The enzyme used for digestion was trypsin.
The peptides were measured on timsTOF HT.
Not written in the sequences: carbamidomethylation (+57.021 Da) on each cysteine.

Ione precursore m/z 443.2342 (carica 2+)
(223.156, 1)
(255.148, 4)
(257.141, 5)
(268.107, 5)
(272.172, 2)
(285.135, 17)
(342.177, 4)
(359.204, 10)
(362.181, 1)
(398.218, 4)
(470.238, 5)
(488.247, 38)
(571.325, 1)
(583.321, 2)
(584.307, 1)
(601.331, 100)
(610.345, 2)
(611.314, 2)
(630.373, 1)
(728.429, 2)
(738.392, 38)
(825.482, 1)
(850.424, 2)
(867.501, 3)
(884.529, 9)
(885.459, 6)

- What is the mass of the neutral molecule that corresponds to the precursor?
  Subtract 1.00728 from the m/z and multiply the result by 2: 884.454 Da.

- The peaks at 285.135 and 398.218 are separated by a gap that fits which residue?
  Peak-to-peak difference 113.083; matches leucine or isoleucine (L/I), residue mass 113.084.

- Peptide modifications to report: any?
  None to report.

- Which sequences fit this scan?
  FHIESPR (0.99)

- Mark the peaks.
  y2-NH3 255.15, a2 257.14, y2 272.17, b2 285.14, y3-NH3 342.18, y3 359.20, b3 398.22, y4-H2O 470.24, y4 488.25, y5-H2O 583.32, y5-NH3 584.31, y5 601.33, y6 738.39, precursor 885.46

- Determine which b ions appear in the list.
  b2 and b3.

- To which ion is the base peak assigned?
  At m/z 601.331: y5, corresponding to the last 5 residues (IESPR), charge 1+.